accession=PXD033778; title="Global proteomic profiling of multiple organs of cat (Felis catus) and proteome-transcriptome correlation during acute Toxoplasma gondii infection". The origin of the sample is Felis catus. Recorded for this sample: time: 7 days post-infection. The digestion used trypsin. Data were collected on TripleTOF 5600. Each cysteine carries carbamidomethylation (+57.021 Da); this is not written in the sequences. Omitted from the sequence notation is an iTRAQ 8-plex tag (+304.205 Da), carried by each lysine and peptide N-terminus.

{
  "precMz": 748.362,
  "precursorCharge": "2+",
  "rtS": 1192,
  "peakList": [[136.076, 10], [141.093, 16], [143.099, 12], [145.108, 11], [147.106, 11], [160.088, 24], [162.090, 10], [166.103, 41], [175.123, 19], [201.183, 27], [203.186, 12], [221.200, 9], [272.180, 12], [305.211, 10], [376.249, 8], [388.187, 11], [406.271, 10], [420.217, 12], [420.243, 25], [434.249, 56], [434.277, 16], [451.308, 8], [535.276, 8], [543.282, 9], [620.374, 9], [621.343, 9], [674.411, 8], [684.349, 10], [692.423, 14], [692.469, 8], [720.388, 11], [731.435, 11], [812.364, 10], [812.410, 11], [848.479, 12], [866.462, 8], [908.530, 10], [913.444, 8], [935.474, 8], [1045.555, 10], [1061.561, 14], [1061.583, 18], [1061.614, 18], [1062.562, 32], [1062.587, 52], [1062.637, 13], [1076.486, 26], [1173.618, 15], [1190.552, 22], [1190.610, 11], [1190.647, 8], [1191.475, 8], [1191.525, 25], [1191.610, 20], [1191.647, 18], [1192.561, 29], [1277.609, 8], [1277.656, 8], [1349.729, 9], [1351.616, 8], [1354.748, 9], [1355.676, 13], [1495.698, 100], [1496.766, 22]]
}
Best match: DYTGAQSYMR [fairly high, 90%]
Elemental formula: C57[13C]7H98N17[15N]O21S; Explained intensity: 12%; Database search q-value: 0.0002; Protein: Ig-like domain-containing protein (MPZL1, A0ABI7WH81); Species: Felis catus; Precursor neutral mass: 1494.709 Da; Residues the ladder does not order: Y2-T3, G4-A5, Q6-Y8, M9-R10
Peak annotations: y9 at 1076.486, b1 at 420.243, b8 at 1190.552, b5 at 812.410, b3 at 684.349, y7 at 812.364, immonium Y at 136.076, intact tag at 305.211